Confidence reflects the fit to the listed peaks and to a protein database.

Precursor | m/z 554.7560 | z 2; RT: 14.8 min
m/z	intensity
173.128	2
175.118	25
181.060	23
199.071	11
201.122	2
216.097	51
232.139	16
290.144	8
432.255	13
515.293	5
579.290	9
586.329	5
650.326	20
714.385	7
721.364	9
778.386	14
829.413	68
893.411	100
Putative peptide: SQDGAAM(ox)SIGR (99%)
Modified residues: oxidation on M7
Elemental formula: C42H73N15O18S
Monoisotopic mass: 1107.4979 Da
Share of listed intensity explained: 92%
Cleavages seen: 8 of 10
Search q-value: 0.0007
Order taken from the database: S1-Q2, S8-I9
Interpreted peaks:
mz,ion
173.128,int SI-CO
175.118,y1
199.071,b2-NH3
201.122,int SI
216.097,b2
232.139,y2
432.255,y4
515.293,y5-CH4SO
579.290,y5
586.329,y6-CH4SO
650.326,y6
714.385,y8-CH4SO
721.364,y7
778.386,y8
829.413,y9-CH4SO
893.411,y9

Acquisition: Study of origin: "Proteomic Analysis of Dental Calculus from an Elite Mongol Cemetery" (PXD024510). Sample details: organism: Homo sapiens; material: dental calculus (archaeological); extract: SP3 protein extraction, trypsin digest. The digesting enzyme was trypsin. Spectra were acquired on Q Exactive.